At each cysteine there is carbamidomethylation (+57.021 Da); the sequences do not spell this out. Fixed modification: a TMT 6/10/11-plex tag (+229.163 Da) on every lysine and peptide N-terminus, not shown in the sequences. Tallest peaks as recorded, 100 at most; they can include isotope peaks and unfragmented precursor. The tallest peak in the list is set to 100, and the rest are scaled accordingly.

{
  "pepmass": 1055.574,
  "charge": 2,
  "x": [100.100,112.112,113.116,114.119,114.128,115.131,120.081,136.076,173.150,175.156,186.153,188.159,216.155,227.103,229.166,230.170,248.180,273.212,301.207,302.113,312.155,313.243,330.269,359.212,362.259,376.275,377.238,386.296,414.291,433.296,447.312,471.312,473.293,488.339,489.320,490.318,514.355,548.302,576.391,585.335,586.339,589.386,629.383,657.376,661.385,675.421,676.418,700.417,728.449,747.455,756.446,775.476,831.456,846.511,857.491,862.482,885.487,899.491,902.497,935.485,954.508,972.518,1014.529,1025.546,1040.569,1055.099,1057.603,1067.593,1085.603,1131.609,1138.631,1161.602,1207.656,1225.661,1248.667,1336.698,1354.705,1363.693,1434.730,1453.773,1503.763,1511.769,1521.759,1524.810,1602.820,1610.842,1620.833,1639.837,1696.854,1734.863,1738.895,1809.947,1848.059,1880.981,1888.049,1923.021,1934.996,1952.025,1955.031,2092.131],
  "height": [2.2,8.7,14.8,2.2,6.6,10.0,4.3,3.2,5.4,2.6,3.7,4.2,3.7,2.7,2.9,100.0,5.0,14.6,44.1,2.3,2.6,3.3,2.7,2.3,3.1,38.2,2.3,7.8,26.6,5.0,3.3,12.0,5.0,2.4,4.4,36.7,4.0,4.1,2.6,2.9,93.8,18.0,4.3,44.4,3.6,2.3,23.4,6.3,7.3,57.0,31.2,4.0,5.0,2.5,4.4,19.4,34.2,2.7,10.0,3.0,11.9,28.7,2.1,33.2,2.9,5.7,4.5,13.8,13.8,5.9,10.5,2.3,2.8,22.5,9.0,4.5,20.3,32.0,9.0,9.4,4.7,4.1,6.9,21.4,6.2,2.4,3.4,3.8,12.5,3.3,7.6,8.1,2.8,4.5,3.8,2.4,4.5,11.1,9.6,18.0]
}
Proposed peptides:
1. ALGDAVESIYDASVNK (prob. 0.99)
Modifications: only the fixed ones
Monoisotopic mass: 2109.1359 Da
Share of listed intensity explained: 78%
Cleavages seen: 15 of 15
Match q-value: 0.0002
Protein's organism: Staphylococcus aureus
Precursor neutral mass: 2109.133 Da
Fragment matches: tag ion = 230.17, b4 = 586.34, y5 = 747.46, b5 = 657.38, b1 = 301.21, y1 = 376.28, y2 = 490.32, b7 = 885.49, y7 = 1025.55, b11 = 1363.69, b6 = 756.45, b8 = 972.52, b2 = 414.29, y4 = 676.42, y9 = 1225.66, y12 = 1524.81, y10 = 1354.71, y6 = 862.48, y3 = 589.39, a1 = 273.21, b9 = 1085.60, b9-H2O = 1067.59, y14 = 1696.85, b3 = 471.31, b8-H2O = 954.51, y8 = 1138.63, y11 = 1453.77, b10 = 1248.67, b12 = 1434.73, y15 = 1809.95, a2 = 386.30, a6 = 728.45, b13 = 1521.76, b14-H2O = 1602.82, y2-NH3 = 473.29, b13-H2O = 1503.76, y10-H2O = 1336.70, a9 = 1057.60, a7 = 857.49, a5 = 629.38, y13 = 1639.84, b14 = 1620.83, b15 = 1734.86, imm. Y = 136.08, y9-H2O = 1207.66

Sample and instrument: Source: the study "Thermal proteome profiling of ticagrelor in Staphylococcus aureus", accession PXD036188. In terms of species, the sample is from Staphylococcus aureus. Experimental condition: tmt mix: ticagrelor doses and temperatures (2D thermal proteome profiling). Proteolytic enzyme: trypsin. Recorded on Q Exactive.